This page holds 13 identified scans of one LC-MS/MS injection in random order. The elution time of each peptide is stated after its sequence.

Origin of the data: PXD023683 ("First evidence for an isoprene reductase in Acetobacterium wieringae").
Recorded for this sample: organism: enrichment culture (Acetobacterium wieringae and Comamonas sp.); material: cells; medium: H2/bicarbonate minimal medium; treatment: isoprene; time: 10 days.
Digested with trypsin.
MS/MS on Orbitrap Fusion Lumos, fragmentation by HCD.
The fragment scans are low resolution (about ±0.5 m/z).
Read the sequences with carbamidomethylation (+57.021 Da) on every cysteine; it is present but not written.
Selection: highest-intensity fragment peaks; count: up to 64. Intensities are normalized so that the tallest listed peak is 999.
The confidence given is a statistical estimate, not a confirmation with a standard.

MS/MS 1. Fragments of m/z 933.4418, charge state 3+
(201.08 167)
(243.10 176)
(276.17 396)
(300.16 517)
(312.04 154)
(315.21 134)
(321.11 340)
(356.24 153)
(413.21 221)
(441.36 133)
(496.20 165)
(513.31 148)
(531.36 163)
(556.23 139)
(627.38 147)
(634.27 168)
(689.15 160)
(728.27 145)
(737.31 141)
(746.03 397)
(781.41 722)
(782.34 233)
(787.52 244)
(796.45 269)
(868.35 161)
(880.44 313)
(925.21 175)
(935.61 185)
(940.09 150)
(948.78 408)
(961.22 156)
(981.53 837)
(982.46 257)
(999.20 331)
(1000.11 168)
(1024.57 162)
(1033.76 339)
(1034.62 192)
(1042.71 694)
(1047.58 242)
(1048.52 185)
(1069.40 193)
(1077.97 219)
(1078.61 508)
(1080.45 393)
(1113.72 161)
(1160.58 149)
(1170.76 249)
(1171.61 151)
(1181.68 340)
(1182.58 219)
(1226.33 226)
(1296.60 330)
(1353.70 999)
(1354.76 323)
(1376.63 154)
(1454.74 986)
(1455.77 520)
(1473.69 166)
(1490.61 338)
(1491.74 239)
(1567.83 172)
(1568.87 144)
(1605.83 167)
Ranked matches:
#1 LSEENAASTYEINSEINHFTQVSSK: secure
Ions assigned: 201.08 [b2], 321.11 [y3], 531.36 [y5-NH3], 556.23 [b5-NH3], 689.15 [y12^2+], 746.03 [y13^2+], 796.45 [y7], 948.78 [y16^2+], 999.20 [y17^2+], 1042.71 [y18^2+], 1047.58 [y9], 1048.52 [y9 iso1], 1077.97 [y19^2+], 1113.72 [y20^2+], 1160.58 [y10], 1170.76 [y21^2+], 1376.63 [y12], 1473.69 [y13-NH3], 1490.61 [y13], 1491.74 [y13 iso1]
Retention time: 35.2 min

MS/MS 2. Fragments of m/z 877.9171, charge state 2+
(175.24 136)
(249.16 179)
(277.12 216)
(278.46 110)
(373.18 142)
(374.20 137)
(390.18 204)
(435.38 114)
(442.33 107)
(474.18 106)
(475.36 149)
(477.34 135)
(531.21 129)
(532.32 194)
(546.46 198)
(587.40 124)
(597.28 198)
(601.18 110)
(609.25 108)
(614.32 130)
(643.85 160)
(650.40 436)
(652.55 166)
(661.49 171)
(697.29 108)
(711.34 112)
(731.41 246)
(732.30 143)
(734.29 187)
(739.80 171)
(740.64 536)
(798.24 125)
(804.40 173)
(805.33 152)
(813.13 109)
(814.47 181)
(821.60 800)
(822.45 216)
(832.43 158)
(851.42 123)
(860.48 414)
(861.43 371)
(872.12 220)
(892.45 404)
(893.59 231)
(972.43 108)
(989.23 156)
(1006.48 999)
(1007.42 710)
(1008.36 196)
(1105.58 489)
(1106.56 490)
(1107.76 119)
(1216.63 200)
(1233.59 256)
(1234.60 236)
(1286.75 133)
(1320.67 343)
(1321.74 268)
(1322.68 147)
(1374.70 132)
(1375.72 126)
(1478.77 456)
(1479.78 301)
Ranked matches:
#1 LYGTSQVNASHQMYR: secure
Ions assigned: 175.24 [y1], 249.16 [a2], 277.12 [b2], 435.38 [b4], 597.28 [y4], 643.85 [b12^2+], 650.40 [b6], 711.34 [y12^2+], 731.41 [b7-H2O], 732.30 [b7-H2O iso1], 734.29 [y5], 739.80 [y13^2+], 804.40 [y6-NH3], 821.60 [y14^2+ or y6], 892.45 [y7], 893.59 [y7 iso1], 1006.48 [y8], 1007.42 [y8 iso1], 1105.58 [y9], 1216.63 [y10-NH3], 1233.59 [y10], 1234.60 [y10 iso1], 1286.75 [b12], 1320.67 [y11], 1321.74 [y11 iso1], 1478.77 [y13], 1479.78 [y13 iso1]
Retention time: 26.7 min

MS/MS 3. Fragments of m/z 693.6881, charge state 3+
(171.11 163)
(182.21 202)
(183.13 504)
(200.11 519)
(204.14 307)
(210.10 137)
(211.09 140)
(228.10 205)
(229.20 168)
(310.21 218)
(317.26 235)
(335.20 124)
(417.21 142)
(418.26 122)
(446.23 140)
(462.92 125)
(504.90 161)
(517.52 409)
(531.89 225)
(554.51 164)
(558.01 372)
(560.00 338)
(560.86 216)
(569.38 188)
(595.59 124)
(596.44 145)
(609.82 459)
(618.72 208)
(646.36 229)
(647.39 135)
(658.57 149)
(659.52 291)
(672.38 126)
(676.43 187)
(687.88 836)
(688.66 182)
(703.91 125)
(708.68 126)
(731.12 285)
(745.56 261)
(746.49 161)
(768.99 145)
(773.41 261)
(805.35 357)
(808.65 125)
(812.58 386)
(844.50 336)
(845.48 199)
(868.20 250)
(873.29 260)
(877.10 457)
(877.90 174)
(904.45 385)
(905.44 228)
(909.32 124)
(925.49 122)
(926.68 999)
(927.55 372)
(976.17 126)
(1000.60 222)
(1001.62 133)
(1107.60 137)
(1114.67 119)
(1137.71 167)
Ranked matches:
#1 QVVEYAHDHGVVVEAELGK: secure
Ions assigned: 200.11 [a2], 204.14 [y2], 211.09 [b2-NH3], 228.10 [b2], 310.21 [b3-NH3 or b5^2+], 317.26 [y3], 446.23 [y4], 517.52 [y5], 560.00 [b10-H2O^2+], 646.36 [y6], 672.38 [b6-H2O], 687.88 [precursor-H2O^3+], 731.12 [y14^2+], 745.56 [y7], 746.49 [y7 iso1], 808.65 [b15-H2O^2+], 812.58 [y15^2+], 844.50 [y8], 845.48 [y8 iso1], 877.10 [y16^2+], 926.68 [y17^2+], 976.17 [y18^2+], 1000.60 [y10], 1001.62 [y10 iso1], 1137.71 [y11]
Retention time: 29.7 min

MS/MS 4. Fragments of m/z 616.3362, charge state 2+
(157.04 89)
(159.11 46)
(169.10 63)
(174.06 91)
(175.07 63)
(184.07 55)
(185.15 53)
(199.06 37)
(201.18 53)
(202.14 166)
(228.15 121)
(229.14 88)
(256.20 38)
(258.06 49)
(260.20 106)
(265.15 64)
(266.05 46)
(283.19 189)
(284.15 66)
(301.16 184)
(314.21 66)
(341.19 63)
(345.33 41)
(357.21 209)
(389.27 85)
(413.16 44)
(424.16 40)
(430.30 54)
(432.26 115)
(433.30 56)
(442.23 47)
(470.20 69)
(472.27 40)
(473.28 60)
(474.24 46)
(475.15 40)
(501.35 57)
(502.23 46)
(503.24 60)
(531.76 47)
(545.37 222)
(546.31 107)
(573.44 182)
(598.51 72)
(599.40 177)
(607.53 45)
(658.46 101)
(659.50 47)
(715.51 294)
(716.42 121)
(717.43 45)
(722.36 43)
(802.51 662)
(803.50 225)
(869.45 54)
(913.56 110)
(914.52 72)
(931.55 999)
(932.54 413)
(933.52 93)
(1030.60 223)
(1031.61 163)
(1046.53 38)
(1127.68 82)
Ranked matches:
#1 NSVESGIISVAR: secure
Ions assigned: 157.04 [y1-H2O], 174.06 [a2], 184.07 [b2-H2O], 202.14 [b2], 228.15 [y2-H2O], 283.19 [b3-H2O], 301.16 [b3], 345.33 [y3], 413.16 [b4-NH3], 430.30 [b4], 432.26 [y4], 545.37 [y5], 546.31 [y5 iso1], 607.53 [precursor-H2O^2+], 658.46 [y6], 659.50 [y6 iso1], 715.51 [y7], 716.42 [y7 iso1], 802.51 [y8], 803.50 [y8 iso1], 869.45 [b9-H2O], 913.56 [y9-H2O], 931.55 [y9], 932.54 [y9 iso1], 1030.60 [y10], 1031.61 [y10 iso1]
Retention time: 31.6 min

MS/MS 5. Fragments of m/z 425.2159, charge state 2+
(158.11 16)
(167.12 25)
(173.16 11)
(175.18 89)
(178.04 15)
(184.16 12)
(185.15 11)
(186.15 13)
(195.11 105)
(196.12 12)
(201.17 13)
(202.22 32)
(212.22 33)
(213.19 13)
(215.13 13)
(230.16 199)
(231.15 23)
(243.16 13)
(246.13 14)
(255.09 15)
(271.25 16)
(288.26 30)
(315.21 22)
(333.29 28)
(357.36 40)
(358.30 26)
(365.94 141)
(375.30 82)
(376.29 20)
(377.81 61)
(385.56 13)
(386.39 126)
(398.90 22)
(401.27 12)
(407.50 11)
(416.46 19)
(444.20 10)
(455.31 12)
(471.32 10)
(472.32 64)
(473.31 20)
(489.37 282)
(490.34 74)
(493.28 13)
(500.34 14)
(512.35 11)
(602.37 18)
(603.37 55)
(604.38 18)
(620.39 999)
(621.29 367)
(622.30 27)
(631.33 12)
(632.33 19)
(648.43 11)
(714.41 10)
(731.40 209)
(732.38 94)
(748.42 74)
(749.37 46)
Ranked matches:
#1 TQMNSLR: secure
Ions assigned: 175.18 [y1], 202.22 [a2], 212.22 [b2-H2O], 230.16 [b2], 288.26 [y2], 333.29 [a3], 357.36 [y3-H2O], 365.94 [y6-H2O^2+], 375.30 [y3], 376.29 [y3 iso1], 472.32 [y4-NH3], 473.31 [y4-NH3 iso1], 489.37 [y4], 490.34 [y4 iso1], 603.37 [y5-NH3], 604.38 [y5-NH3 iso1], 620.39 [y5], 621.29 [y5 iso1], 731.40 [y6-NH3], 732.38 [y6-NH3 iso1], 748.42 [y6], 749.37 [y6 iso1]
Retention time: 23.6 min

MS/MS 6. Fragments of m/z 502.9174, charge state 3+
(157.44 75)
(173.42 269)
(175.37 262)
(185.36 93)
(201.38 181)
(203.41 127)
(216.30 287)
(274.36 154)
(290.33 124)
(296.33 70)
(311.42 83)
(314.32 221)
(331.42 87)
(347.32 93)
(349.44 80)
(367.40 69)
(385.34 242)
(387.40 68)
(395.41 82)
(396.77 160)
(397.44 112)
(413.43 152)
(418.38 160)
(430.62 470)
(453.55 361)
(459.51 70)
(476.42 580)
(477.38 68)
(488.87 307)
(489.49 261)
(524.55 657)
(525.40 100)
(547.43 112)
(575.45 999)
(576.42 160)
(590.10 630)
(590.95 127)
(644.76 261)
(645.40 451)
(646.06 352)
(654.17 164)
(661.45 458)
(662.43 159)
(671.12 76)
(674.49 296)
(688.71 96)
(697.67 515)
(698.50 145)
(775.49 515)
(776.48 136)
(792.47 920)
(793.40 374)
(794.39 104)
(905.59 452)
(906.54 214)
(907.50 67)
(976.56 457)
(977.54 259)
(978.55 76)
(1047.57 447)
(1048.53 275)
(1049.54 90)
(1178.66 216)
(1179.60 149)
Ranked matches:
#1 LSQMAAIMNEKDR: secure
Ions assigned: 274.36 [y4^2+], 290.33 [y2], 331.42 [y5^2+], 349.44 [b7-H2O^2+], 396.77 [y6^2+], 418.38 [y3], 453.55 [y7^2+], 488.87 [y8^2+], 524.55 [y9^2+], 547.43 [y4], 590.10 [y10^2+], 654.17 [y11^2+], 661.45 [y5], 662.43 [y5 iso1], 697.67 [y12^2+], 792.47 [y6], 793.40 [y6 iso1], 905.59 [y7], 906.54 [y7 iso1], 976.56 [y8], 977.54 [y8 iso1], 1047.57 [y9], 1048.53 [y9 iso1], 1178.66 [y10], 1179.60 [y10 iso1]
Retention time: 29.4 min

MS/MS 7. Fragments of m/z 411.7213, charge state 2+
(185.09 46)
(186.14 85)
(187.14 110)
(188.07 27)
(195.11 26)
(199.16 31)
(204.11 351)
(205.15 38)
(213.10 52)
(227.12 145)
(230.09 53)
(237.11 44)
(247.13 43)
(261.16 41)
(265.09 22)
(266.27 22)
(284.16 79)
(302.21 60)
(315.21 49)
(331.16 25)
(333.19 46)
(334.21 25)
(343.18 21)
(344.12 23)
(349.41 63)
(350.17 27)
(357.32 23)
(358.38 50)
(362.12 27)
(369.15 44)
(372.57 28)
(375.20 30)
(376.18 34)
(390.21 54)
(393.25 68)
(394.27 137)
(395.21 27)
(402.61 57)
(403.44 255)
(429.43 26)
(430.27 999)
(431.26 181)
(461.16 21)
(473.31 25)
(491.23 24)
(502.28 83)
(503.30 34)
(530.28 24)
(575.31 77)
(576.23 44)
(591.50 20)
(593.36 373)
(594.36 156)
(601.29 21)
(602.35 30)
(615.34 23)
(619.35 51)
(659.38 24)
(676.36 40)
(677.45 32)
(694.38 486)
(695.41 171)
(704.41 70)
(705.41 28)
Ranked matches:
#1 KTYPEGK: secure
Ions assigned: 186.14 [y2-H2O], 187.14 [y2-NH3], 204.11 [y2], 213.10 [b2-NH3], 230.09 [b2], 315.21 [y3-H2O], 333.19 [y3], 375.20 [b3-H2O], 376.18 [b3-NH3], 393.25 [b3], 430.27 [y4], 431.26 [y4 iso1], 473.31 [b4-NH3], 575.31 [y5-H2O], 593.36 [y5], 594.36 [y5 iso1], 601.29 [b5-H2O], 602.35 [b5-NH3], 619.35 [b5], 659.38 [b6-NH3], 694.38 [y6], 695.41 [y6 iso1]
Retention time: 18.9 min

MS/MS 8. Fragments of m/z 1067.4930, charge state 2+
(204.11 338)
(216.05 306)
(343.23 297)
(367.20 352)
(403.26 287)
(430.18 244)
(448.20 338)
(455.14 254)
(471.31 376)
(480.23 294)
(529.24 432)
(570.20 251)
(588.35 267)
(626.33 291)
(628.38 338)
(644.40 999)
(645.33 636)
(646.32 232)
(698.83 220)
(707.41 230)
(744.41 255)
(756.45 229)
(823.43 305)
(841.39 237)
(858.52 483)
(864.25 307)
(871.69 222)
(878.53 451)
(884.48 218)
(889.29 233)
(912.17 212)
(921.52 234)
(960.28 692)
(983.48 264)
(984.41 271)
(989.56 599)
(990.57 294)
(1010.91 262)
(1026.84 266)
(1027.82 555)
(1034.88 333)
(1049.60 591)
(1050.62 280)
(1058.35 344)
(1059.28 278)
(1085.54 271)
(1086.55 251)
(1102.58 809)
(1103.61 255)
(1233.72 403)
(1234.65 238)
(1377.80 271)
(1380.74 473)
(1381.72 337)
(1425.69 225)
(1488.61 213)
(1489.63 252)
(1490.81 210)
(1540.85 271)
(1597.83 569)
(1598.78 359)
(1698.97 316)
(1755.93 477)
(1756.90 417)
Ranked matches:
#1 NTYGTGCFMLMNTGDKPVK: secure
Ions assigned: 216.05 [b2], 343.23 [y3], 471.31 [y4], 626.33 [y6-NH3], 744.41 [y7], 858.52 [y8], 878.53 [y16^2+], 884.48 [b8-NH3], 960.28 [y17^2+], 989.56 [y9], 990.57 [y9 iso1], 1058.35 [precursor-H2O^2+], 1085.54 [y10-NH3], 1102.58 [y10], 1103.61 [y10 iso1], 1233.72 [y11], 1234.65 [y11 iso1], 1380.74 [y12], 1381.72 [y12 iso1], 1540.85 [y13], 1597.83 [y14], 1598.78 [y14 iso1], 1698.97 [y15], 1755.93 [y16], 1756.90 [y16 iso1]
Retention time: 33.2 min

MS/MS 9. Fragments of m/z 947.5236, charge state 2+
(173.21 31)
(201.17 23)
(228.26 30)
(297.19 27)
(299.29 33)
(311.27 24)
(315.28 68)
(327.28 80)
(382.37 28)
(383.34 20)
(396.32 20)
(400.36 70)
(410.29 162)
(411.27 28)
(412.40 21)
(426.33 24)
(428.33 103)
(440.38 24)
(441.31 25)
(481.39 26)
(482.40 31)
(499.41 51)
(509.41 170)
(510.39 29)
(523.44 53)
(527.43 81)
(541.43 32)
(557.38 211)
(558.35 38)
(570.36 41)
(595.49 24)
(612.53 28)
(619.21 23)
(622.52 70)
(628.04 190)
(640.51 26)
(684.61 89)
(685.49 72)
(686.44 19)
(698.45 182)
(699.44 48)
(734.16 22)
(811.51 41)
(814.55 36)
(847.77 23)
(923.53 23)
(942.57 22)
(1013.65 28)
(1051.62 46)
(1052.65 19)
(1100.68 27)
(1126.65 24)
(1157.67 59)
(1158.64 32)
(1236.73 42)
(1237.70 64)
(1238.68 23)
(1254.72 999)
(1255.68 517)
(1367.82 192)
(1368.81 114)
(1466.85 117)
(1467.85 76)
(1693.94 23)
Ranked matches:
#1 TVGGIVLPGSAQEKPQQGK: secure
Ions assigned: 173.21 [a2], 201.17 [b2], 297.19 [b4-H2O], 400.36 [a5], 410.29 [b5-H2O], 428.33 [b5], 499.41 [a6], 509.41 [b6-H2O], 527.43 [b6], 557.38 [y5], 558.35 [y5 iso1], 612.53 [a7], 622.52 [b7-H2O], 628.04 [y12^2+], 640.51 [b7], 684.61 [y13^2+], 685.49 [y6], 686.44 [y6 iso1], 734.16 [y14^2+], 814.55 [y7], 847.77 [y17^2+], 942.57 [y8], 1013.65 [y9], 1100.68 [y10], 1157.67 [y11], 1158.64 [y11 iso1], 1236.73 [y12-H2O], 1237.70 [y12-NH3], 1238.68 [y12-NH3 iso1], 1254.72 [y12], 1255.68 [y12 iso1], 1367.82 [y13], 1368.81 [y13 iso1], 1466.85 [y14], 1467.85 [y14 iso1], 1693.94 [y17]
Retention time: 30.0 min

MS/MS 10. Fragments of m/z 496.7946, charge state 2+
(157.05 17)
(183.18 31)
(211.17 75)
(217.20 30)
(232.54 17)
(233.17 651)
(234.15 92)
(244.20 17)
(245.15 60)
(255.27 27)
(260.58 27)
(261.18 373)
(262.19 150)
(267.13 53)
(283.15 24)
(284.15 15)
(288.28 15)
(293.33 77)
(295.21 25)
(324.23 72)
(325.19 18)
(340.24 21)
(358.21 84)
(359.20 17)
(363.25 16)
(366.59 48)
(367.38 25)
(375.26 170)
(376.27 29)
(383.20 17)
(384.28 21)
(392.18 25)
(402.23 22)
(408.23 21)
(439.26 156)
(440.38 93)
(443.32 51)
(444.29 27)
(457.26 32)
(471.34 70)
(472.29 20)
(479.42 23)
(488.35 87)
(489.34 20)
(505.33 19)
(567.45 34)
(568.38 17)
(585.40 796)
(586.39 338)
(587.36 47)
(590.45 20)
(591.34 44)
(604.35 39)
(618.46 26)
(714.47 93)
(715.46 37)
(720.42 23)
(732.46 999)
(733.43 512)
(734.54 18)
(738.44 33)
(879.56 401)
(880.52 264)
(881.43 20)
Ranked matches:
#1 IFFPLLDK: secure
Ions assigned: 233.17 [a2], 261.18 [b2], 262.19 [y2], 293.33 [y5^2+], 358.21 [y3-NH3], 359.20 [y3-NH3 iso1], 375.26 [y3], 376.27 [y3 iso1], 408.23 [b3], 471.34 [y4-NH3], 472.29 [y4-NH3 iso1], 488.35 [y4], 489.34 [y4 iso1], 505.33 [b4], 567.45 [y5-H2O], 585.40 [y5], 586.39 [y5 iso1], 618.46 [b5], 714.47 [y6-H2O], 732.46 [y6], 733.43 [y6 iso1], 879.56 [y7], 880.52 [y7 iso1]
Retention time: 41.0 min

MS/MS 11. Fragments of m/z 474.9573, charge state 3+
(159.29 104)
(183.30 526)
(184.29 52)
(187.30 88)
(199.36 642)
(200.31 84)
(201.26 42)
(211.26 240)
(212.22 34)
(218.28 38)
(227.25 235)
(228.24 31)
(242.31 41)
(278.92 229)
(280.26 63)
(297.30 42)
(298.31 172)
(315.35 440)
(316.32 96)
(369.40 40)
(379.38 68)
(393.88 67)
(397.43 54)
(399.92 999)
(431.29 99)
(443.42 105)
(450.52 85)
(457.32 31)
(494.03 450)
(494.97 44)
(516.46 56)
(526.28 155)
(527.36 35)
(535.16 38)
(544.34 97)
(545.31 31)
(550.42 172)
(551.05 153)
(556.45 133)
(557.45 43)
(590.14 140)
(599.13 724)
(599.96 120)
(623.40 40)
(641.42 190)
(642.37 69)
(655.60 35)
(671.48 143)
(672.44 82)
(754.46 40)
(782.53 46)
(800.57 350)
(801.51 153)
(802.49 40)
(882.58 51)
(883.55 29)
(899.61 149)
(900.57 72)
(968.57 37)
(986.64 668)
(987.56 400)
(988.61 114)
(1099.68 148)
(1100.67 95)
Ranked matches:
#1 LLPLSVEDLKPAK: secure
Ions assigned: 199.36 [a2], 218.28 [y2], 227.25 [b2], 278.92 [y5^2+], 297.30 [y3-H2O], 298.31 [y3-NH3], 315.35 [y3], 399.92 [y11^3+], 443.42 [y4], 450.52 [y8^2+], 494.03 [y9^2+], 550.42 [y10^2+], 556.45 [y5], 557.45 [y5 iso1], 590.14 [y11-H2O^2+], 599.13 [y11^2+], 623.40 [b6], 655.60 [y12^2+], 671.48 [y6], 672.44 [y6 iso1], 782.53 [y7-H2O], 800.57 [y7], 801.51 [y7 iso1], 882.58 [y8-NH3], 883.55 [y8-NH3 iso1], 899.61 [y8], 900.57 [y8 iso1], 968.57 [y9-H2O], 986.64 [y9], 987.56 [y9 iso1], 1099.68 [y10], 1100.67 [y10 iso1]
Retention time: 34.9 min

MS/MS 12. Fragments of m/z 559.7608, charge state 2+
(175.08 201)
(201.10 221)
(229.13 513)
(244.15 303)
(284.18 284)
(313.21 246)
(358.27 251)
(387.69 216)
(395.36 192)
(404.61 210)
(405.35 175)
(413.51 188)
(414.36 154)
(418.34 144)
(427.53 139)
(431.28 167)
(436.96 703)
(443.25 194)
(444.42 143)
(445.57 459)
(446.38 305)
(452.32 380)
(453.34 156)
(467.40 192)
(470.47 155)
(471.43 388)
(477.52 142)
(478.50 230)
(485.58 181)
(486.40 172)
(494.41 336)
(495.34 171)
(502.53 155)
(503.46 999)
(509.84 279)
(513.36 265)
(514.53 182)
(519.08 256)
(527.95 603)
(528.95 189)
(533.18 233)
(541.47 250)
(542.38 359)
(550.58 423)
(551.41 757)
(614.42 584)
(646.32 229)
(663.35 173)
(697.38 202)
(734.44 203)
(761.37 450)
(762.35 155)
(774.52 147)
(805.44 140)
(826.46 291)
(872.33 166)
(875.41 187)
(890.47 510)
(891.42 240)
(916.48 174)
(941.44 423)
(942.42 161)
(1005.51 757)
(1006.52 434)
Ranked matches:
#1 IDEM[+15.9949]TTQHK: secure
Ions assigned: 201.10 [a2], 229.13 [b2], 284.18 [y2], 358.27 [b3], 503.46 [y8^2+], 513.36 [y4], 550.58 [precursor-H2O^2+], 614.42 [y5], 761.37 [y6], 762.35 [y6 iso1], 890.47 [y7], 891.42 [y7 iso1], 1005.51 [y8], 1006.52 [y8 iso1]
Retention time: 19.0 min

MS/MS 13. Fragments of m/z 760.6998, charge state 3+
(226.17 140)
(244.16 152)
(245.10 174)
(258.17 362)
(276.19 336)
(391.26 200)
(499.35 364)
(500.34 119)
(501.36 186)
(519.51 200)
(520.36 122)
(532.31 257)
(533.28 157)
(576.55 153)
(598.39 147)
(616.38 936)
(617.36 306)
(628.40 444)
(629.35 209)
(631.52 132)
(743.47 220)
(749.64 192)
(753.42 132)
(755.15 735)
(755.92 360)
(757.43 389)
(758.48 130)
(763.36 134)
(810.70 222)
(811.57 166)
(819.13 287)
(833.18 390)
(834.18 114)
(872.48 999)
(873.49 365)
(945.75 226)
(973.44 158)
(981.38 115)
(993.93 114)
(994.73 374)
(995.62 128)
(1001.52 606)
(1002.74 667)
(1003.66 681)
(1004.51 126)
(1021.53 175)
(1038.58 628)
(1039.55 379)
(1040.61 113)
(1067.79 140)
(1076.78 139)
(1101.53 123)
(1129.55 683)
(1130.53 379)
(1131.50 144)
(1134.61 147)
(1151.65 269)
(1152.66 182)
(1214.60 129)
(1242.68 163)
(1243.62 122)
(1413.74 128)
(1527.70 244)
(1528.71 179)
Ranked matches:
#1 RGTALEEDEQLGNNHPKDEK: secure
Ions assigned: 258.17 [y2-H2O], 276.19 [y2], 391.26 [y3], 499.35 [b5], 500.34 [b5 iso1], 501.36 [y4-H2O or b9^2+], 576.55 [y10^2+], 598.39 [y5-H2O], 616.38 [y5], 617.36 [y5 iso1], 628.40 [b6], 629.35 [b6 iso1], 631.52 [y11-H2O^2+], 753.42 [y6], 757.43 [b7], 758.48 [b7 iso1], 833.18 [b15^2+], 872.48 [b8], 873.49 [b8 iso1], 945.75 [b17^2+], 981.38 [y8], 1001.52 [b9], 1002.74 [b18^2+], 1021.53 [y9-NH3], 1038.58 [y9], 1039.55 [y9 iso1], 1067.79 [b19^2+], 1129.55 [b10], 1130.53 [b10 iso1], 1134.61 [y10-NH3], 1151.65 [y10], 1152.66 [y10 iso1], 1242.68 [b11], 1243.62 [b11 iso1], 1413.74 [b13], 1527.70 [b14], 1528.71 [b14 iso1]
Retention time: 23.6 min